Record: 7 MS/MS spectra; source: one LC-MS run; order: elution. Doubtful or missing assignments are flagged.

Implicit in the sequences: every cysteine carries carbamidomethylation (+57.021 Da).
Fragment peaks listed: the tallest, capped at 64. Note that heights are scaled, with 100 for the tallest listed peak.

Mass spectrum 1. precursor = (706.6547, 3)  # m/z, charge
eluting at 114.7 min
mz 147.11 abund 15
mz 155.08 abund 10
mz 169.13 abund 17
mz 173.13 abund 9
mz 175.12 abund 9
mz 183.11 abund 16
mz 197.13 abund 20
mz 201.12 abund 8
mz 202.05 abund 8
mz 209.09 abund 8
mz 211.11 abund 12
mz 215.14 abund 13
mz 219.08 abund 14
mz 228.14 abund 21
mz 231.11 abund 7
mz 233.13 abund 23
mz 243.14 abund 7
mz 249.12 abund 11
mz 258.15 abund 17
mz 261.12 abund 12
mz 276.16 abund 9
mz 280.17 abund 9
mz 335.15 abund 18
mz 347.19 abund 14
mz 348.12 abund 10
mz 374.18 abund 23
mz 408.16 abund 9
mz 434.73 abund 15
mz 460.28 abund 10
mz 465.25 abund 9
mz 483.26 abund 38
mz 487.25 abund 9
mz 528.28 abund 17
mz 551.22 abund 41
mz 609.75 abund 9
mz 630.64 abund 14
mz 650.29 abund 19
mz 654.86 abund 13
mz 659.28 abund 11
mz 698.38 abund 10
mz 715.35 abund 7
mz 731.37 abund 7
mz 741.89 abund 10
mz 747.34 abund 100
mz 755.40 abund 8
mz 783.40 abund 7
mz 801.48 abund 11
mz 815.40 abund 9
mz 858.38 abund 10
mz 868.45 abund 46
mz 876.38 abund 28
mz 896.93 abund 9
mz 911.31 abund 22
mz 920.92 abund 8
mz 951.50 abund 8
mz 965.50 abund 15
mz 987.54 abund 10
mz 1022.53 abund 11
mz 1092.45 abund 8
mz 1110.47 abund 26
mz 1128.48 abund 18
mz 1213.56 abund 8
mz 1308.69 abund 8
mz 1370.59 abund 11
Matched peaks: 175.12 y1 +R | 335.15 y2 +C | 551.22 y4 +SE | 650.29 y5 +V | 747.34 y6 +P | 374.18 y6++ | 876.38 y7 +E | 920.92 y15++ | 1128.48 b9 | 1370.59 b11 +IE | 858.38 y7-H2O | 1110.47 b9-H2O | 249.12 a2
First choice: EFSN(+0.98)RVCFSIEPVSECR at M+1 [0.90]

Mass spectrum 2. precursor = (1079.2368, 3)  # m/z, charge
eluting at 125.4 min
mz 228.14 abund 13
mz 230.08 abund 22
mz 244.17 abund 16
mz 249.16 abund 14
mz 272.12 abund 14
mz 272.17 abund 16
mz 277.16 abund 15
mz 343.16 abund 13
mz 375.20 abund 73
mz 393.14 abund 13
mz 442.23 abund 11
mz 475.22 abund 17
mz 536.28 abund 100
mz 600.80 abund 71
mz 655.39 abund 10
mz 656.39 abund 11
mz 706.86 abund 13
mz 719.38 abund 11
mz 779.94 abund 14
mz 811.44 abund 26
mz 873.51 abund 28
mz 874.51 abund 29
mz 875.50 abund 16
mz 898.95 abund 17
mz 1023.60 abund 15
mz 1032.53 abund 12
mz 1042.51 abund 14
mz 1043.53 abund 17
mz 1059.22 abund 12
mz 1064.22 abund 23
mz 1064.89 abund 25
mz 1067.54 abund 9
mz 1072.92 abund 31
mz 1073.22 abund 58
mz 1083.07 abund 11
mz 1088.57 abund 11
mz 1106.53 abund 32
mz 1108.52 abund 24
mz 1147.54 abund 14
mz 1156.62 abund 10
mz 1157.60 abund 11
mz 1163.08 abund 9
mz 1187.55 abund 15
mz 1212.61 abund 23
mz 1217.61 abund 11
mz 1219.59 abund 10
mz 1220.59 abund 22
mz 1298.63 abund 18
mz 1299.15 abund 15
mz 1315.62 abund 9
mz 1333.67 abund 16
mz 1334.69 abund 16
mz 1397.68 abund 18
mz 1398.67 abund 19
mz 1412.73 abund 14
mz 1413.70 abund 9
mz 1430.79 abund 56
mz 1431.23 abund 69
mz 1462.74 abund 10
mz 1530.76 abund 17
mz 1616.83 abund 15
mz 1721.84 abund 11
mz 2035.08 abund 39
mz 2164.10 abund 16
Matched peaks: 375.20 y3 +AER | 536.28 y9++ | 600.80 y10++ +E | 1315.62 y11 +D | 1106.53 y19++ | 1163.08 y20++ +L | 1212.61 y21++ +V | 1298.63 y23++ +GD | 811.44 b8 | 1023.60 b10 +VL | 779.94 b15++ | 2035.08 b19 | 2164.10 b20 +E | 1073.22 precursor-NH3+++ | 272.12 int(GDV)
First choice: VAAQLRGDVLPLSHTITFDEPRQVTDAER at M+1 [0.90]

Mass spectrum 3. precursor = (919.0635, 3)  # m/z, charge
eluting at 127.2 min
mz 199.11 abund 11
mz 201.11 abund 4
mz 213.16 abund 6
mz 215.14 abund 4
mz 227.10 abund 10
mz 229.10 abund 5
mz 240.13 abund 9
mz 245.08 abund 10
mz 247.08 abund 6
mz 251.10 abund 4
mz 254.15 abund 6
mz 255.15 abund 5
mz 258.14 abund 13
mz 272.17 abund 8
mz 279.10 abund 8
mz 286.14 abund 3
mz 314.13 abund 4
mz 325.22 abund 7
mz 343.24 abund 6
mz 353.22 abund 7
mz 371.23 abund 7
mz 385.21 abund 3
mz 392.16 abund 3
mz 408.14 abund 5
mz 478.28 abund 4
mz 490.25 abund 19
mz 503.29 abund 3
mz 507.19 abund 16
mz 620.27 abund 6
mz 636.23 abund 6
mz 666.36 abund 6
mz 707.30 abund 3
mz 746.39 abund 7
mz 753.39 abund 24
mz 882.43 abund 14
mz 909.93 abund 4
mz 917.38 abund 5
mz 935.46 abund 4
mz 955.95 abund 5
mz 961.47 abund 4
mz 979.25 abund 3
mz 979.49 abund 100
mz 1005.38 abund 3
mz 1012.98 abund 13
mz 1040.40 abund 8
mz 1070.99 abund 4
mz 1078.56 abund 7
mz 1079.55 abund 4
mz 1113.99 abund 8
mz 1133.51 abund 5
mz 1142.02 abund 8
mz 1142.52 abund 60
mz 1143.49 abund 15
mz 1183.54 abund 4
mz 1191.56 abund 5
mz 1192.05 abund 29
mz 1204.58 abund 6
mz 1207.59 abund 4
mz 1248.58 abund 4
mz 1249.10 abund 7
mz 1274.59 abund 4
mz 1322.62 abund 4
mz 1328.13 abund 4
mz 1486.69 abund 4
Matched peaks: 478.28 y4 | 666.36 y6 +ST | 753.39 y7 +S | 882.43 y8 +E | 979.49 y9 +P | 490.25 y9++ | 1078.56 y10 +V | 1207.59 y11 +E | 1322.62 y12 +D | 247.08 b2 +MD | 1040.40 b10 | 961.47 y9-H2O | 286.14 int(SPT) | 314.13 int(PES) | 392.16 int(PMY) | 408.14 int(YDE) | 507.19 int(PMYD) | 620.27 int(PTSYGN) | 636.23 int(PMYDE)
First choice: MDSSPTSYGNPMYDEVPESSTGFVR at M+2 [0.90]

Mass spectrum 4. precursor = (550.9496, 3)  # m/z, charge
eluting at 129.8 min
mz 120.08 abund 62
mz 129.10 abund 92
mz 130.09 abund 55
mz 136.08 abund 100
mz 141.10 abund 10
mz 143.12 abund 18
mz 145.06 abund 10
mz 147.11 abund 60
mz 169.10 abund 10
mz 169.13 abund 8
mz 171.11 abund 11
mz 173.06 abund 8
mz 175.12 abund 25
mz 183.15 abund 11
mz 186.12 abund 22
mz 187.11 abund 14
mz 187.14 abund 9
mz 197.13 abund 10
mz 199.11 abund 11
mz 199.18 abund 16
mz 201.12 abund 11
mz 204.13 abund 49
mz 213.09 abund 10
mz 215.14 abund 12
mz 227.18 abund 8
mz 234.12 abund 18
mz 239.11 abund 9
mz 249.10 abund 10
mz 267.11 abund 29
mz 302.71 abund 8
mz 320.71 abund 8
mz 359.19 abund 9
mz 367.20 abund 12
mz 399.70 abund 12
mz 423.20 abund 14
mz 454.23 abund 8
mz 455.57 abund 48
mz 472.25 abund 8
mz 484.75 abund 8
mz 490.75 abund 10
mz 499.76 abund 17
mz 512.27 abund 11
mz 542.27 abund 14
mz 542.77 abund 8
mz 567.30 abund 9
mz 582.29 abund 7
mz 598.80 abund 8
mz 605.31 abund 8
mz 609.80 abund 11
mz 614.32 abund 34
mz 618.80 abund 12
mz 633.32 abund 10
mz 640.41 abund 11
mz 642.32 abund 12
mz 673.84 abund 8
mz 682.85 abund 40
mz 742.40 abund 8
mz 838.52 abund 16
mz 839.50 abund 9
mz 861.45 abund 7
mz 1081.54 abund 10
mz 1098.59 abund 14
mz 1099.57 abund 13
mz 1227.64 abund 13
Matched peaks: 147.11 y1 +K | 204.13 y2 +G | 367.20 y3 +Y | 454.23 y4 +S | 567.30 y5 +L | 1098.59 y9 | 1227.64 y10 +E | 614.32 y10++ | 682.85 y11++ +H | 455.57 y11+++ | 512.27 y13+++ +GI | 173.06 b2 +DG | 423.20 b4 +IH | 484.75 b8++ | 542.27 b9++ +D | 598.80 b10++ +L | 642.32 b11++ +S | 129.10 y1-H2O | 130.09 y1-NH3 | 186.12 y2-H2O | 187.11 y2-NH3 | 605.31 y10-H2O++ | 673.84 y11-H2O++ | 633.32 b11-H2O++ | 145.06 a2 | 143.12 int(GI-CO) | 171.11 int(GI) | 201.12 int(LS) | 239.11 int(HE-CO) | 249.10 int(HE-H2O) | 267.11 int(HE) | 472.25 int(RDLS) | 120.08 F immonium | 136.08 Y immonium
First choice: DGIHEFLRDLSYGK at M+1 [0.99]

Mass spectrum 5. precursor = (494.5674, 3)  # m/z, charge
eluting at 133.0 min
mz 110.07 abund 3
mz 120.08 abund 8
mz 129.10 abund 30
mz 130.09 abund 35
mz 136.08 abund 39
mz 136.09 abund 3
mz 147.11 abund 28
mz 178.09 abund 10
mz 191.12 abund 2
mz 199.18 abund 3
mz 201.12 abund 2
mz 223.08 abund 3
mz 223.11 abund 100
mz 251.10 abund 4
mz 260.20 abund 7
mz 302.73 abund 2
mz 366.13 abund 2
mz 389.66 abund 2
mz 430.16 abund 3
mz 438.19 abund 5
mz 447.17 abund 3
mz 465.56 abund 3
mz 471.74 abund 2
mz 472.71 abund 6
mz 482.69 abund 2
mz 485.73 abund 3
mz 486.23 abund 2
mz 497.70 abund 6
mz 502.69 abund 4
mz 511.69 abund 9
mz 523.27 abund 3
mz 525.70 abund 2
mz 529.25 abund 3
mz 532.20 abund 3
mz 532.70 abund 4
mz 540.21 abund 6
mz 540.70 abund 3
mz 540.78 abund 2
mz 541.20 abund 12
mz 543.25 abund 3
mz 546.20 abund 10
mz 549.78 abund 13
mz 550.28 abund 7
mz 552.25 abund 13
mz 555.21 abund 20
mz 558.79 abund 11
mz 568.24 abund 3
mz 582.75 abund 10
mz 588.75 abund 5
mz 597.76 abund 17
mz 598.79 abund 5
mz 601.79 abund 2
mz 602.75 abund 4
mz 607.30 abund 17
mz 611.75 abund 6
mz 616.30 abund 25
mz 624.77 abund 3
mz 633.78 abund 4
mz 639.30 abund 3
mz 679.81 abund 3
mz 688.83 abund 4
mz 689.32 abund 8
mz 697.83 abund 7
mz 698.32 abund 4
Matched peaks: 147.11 y1 +K | 260.20 y2 +I | 523.27 y9++ | 558.79 y10++ +A | 616.30 y11++ +D | 697.83 y12++ +Y | 465.56 y12+++ | 251.10 b2 +SY | 366.13 b3 +D | 129.10 y1-H2O | 130.09 y1-NH3 | 549.78 y10-H2O++ | 550.28 y10-NH3++ | 607.30 y11-H2O++ | 688.83 y12-H2O++ | 689.32 y12-NH3++ | 223.11 a2 | 201.12 int(SL) | 120.08 F immonium | 136.08 Y immonium
First choice: SYDAFIASESLIK + a calcium ion in place of two protons (+37.947 Da) (site open) [0.90]

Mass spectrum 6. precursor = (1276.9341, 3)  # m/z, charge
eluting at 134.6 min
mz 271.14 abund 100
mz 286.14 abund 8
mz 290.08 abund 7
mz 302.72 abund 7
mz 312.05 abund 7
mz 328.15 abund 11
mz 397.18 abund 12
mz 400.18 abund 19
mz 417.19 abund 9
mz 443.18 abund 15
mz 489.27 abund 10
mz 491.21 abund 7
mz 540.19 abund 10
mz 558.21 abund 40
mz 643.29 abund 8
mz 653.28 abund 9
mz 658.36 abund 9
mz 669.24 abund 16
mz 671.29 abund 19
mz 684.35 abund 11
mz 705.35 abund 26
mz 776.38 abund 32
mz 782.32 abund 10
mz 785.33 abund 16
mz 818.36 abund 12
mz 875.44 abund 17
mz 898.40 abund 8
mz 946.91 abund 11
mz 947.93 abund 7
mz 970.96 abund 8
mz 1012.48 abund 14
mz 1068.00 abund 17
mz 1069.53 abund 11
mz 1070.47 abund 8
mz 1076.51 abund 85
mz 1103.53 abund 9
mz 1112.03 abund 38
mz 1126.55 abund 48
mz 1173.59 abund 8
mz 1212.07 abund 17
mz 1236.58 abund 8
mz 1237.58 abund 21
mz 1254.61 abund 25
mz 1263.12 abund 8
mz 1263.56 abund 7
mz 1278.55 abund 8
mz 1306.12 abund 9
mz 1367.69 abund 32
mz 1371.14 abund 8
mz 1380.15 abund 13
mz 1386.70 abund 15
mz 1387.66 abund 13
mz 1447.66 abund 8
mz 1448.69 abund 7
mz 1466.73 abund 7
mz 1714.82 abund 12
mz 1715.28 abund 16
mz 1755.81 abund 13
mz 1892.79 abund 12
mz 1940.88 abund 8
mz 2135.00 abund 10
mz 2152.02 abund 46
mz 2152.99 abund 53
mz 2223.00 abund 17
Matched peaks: 489.27 y4 | 705.35 y6 +SE | 776.38 y7 +A | 875.44 y8 +V | 1069.53 y10 +GH | 1126.55 y11 +G | 1254.61 y12 +Q | 1367.69 y13 +I | 684.35 y13++ | 1755.81 y16 +CEV | 970.96 y18++ +GQ | 2152.02 y20 +PN | 1076.51 y20++ | 1112.03 y21++ +A | 1212.07 y23++ +SL | 1306.12 y25++ +ST | 1714.82 y32++ | 271.14 b3 +NGV | 400.18 b4 +E | 1070.47 b10 | 1236.58 y12-H2O | 1237.58 y12-NH3 | 2135.00 y20-NH3 | 1068.00 y20-NH3++ | 1103.53 y21-NH3++ | 1371.14 y26-NH3++ | 290.08 int(CE) | 328.15 int(EPT) | 397.18 int(PNGQ) | 443.18 int(PTED) | 491.21 int(DDIF) | 558.21 int(PTEDD) | 671.29 int(PTEDDI)
First choice: NGVEPTEDDIFSTSLAPNGQCEVIQGGHVASENDLK at M+1 [0.90]

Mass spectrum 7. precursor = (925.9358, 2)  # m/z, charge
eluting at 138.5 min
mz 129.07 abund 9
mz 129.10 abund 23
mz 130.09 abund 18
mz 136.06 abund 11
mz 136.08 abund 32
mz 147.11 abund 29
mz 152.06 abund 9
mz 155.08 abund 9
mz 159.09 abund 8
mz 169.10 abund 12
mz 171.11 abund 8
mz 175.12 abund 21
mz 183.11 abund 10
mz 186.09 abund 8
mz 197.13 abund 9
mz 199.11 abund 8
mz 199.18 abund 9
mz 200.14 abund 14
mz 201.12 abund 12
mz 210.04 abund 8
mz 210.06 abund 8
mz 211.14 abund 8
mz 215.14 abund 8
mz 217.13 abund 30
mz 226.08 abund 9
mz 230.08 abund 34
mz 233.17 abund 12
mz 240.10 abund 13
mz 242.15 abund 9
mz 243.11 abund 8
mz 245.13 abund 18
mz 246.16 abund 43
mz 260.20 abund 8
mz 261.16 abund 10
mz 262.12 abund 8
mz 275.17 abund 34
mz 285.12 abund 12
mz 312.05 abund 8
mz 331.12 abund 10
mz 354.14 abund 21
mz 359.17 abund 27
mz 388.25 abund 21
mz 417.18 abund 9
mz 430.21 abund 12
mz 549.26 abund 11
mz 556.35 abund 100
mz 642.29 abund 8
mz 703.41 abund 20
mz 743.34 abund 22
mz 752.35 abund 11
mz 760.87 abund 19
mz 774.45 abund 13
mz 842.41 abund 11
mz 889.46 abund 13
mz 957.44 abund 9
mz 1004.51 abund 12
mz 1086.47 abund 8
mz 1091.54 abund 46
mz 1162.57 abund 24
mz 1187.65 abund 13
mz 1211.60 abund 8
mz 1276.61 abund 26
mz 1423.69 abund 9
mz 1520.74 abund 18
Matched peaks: 147.11 y1 +K | 275.17 y3 +GA | 388.25 y4 +L | 556.35 y6 +PA | 703.41 y7 +F | 774.45 y8 +A | 889.46 y9 +D | 1004.51 y10 +D | 1091.54 y11 +S | 1162.57 y12 +A | 1276.61 y13 +N | 1423.69 y14 +F | 1520.74 y15 +P | 760.87 y15++ | 230.08 b2 +N(+0.98)N | 331.12 b3 +T | 129.10 y1-H2O | 130.09 y1-NH3 | 200.14 y2-H2O | 201.12 y2-NH3 | 752.35 y15-NH3++ | 129.07 int(GA) | 169.10 int(PA) | 171.11 int(LG) | 186.09 int(NA) | 199.11 int(TP) | 217.13 int(PF-CO) | 242.15 int(ALG) | 245.13 int(PF) | 262.12 int(FN) | 359.17 int(PFN) | 430.21 int(PFNA)
First choice: N(+0.98)NTPFNASDDAFPALGAK [0.55]; NN(+0.98)TPFNASDDAFPALGAK [0.45]

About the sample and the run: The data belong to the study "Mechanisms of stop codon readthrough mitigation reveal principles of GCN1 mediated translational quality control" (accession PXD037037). Organisms in this study: Caenorhabditis elegans and Homo sapiens. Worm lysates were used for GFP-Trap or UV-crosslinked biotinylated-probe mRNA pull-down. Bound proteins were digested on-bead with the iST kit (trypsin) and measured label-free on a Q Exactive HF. Digestion was done with trypsin. MS/MS on Q Exactive HF, fragmentation by HCD.